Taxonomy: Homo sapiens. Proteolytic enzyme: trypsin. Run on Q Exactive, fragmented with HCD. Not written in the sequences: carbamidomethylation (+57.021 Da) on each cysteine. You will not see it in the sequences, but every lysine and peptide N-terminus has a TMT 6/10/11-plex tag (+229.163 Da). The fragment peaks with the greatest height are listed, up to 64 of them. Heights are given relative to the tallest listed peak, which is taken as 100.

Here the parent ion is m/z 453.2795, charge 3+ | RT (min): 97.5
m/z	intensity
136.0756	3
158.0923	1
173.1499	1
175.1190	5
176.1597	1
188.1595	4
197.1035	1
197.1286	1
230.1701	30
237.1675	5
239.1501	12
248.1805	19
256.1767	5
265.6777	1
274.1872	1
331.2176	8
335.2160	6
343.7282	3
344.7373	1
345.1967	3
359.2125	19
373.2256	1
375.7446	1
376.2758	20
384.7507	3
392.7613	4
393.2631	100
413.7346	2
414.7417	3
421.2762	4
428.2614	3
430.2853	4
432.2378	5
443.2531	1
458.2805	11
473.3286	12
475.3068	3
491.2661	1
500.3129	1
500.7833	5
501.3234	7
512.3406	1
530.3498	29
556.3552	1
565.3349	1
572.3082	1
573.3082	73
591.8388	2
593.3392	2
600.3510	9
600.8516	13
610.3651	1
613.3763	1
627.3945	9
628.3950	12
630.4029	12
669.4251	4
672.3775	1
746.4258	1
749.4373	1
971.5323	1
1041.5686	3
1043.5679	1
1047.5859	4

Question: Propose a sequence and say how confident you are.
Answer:
  EVDVRGPK | confident, 99%

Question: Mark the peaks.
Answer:
intact tag 230.1701
y2^2 237.1675
internal VR 256.1767
y3^2 265.6777
a1 331.2176
y4-NH3^2 335.2160
y4^2 343.7282
b1 359.2125
y1 376.2758
y5-NH3^2 384.7507
y5^2 393.2631
b5^2 414.7417
a2 430.2853
b6^2 443.2531
b2 458.2805
y2 473.3286
y7^2 500.3129
y3-H2O 512.3406
y3 530.3498
b3 573.3082
y4-NH3 669.4251
b4 672.3775

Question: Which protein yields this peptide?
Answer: Neuroblast differentiation-associated protein AHNAK (AHNAK, Q09666), residues 602 to 609.

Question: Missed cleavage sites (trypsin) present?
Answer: Count: 1. Location: after R5.

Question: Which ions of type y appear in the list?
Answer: y1, y2, y3, y4, y5 and y7.

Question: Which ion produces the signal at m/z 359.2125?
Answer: The m/z 359.2125 peak is b1, meaning the first residue (E), charge 1+.